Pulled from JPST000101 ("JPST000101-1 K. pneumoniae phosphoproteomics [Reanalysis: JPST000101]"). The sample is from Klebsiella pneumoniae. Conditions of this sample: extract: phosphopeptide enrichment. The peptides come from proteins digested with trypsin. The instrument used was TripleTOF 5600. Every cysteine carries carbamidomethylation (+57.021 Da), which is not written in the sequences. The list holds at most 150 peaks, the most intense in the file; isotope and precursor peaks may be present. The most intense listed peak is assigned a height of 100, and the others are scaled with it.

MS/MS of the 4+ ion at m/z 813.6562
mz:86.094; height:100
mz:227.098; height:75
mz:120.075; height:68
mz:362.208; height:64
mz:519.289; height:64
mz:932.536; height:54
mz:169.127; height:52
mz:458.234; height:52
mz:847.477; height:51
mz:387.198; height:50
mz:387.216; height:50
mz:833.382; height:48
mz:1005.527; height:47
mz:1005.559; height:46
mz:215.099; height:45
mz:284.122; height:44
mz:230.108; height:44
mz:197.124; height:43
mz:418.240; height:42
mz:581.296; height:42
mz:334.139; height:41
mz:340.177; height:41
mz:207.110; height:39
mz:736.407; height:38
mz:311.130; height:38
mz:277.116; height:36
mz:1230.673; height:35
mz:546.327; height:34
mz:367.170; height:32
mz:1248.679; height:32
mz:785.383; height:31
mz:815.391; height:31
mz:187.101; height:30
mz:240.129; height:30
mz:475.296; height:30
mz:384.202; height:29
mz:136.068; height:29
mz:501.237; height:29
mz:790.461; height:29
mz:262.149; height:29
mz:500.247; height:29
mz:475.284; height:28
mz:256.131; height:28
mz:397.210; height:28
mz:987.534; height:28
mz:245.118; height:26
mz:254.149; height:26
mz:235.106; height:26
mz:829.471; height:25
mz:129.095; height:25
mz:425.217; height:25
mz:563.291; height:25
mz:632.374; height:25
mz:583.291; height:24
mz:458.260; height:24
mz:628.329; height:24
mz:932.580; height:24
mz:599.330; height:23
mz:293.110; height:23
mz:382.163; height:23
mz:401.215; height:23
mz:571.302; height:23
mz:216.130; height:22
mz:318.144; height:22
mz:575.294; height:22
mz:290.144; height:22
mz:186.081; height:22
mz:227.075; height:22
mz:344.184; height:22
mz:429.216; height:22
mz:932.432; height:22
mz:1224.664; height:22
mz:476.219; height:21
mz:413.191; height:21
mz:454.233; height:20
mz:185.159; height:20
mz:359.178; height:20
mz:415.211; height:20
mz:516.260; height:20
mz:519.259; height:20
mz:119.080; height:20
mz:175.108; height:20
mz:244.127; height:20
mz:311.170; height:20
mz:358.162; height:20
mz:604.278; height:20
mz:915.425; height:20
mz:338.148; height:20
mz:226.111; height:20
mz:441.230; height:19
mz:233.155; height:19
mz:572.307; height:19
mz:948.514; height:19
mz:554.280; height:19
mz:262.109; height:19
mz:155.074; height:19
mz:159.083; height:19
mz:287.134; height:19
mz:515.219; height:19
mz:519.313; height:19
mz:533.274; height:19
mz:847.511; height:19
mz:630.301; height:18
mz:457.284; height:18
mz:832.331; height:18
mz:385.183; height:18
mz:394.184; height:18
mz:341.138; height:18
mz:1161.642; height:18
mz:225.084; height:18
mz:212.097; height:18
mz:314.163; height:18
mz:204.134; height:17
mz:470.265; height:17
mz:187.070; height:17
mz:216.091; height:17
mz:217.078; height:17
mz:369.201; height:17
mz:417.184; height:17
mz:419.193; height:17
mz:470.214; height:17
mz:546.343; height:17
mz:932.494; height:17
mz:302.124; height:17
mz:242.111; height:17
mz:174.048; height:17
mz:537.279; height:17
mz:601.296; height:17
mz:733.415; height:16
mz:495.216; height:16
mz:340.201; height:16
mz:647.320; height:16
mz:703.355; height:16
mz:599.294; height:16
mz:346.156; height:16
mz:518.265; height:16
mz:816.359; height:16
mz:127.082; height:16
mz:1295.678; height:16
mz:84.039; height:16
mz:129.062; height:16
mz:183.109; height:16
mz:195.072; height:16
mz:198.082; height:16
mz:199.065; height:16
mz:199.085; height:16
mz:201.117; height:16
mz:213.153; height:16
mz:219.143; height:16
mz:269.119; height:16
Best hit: TTGPEIWEDTDGQVDVFISGVGTGGTLTGVSR
Certainty: 90%
Other contenders: none close
Bond coverage: 12 of 31
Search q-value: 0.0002
Fragment matches: 86.094 -> immonium L/I; 519.289 -> y5; 847.477 -> y9; 387.216 -> y8-NH3++; 1005.527 -> y11; 418.240 -> y4; 581.296 -> b6-H2O; 1248.679 -> y14; 785.383 -> b7; 262.149 -> y2; 987.534 -> y11-H2O; 632.374 -> y6; 401.215 -> y4-NH3; 175.108 -> a2; 948.514 -> y10; 1161.642 -> y13; 242.111 -> b3-H2O; 733.415 -> y7; 599.294 -> b6